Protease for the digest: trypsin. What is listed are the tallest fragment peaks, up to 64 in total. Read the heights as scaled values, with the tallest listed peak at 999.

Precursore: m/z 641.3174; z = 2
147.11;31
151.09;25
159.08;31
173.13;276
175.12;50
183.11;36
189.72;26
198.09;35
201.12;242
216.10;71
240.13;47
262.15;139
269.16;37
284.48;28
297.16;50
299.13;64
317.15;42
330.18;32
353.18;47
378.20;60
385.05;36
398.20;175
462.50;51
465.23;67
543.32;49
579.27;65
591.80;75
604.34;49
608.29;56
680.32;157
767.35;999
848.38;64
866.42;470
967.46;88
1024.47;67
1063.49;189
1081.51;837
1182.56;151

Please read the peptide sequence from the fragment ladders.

A precursor at m/z 641.3174 with charge 2+ means a neutral mass of 1280.620 Da.

With water plus a proton (19.018) as the starting point, the y ladder from the C-terminus reads:
y1 147.11: +128.09 = K
y? 378.20: +231.09 = possibly C + K (order not shown)
y? 465.23: +87.03 = S
y? 579.27: +114.04 = N
y? 680.32: +101.05 = T
y? 767.35: +87.03 = S
y? 866.42: +99.07 = V
y? 967.46: +101.04 = T
y? 1024.47: +57.01 = G
y? 1081.51: +57.04 = G
y? 1182.56: +101.05 = T
What remains between the final y ion and the whole peptide (MH+)? 99.07 = V

So far the sequence reads VTGGTVSTNS(231.09 Da)K, with masses in place of the unread parts.

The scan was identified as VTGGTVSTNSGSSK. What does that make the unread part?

The gap of 231.09 is GSS, calculated 231.086.
Calculated mass 1280.621 Da; observed 1280.620 Da.

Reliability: 99%
Marked peaks: y1 +K 147.11, y4 +GSS 378.20, y5 +S 465.23, y6 +N 579.27, y7 +T 680.32, y8 +S 767.35, y9 +V 866.42, y10 +T 967.46, y11 +G 1024.47, y12 +G 1081.51, y13 +T 1182.56, b2 +VT 201.12, y12-H2O 1063.49, b2-H2O 183.11, b3-H2O 240.13, b4-H2O 297.16, b5-H2O 398.20, a2 173.13, TG internal 159.08, TN-H2O internal 198.09, TN internal 216.10, TGGT internal 317.15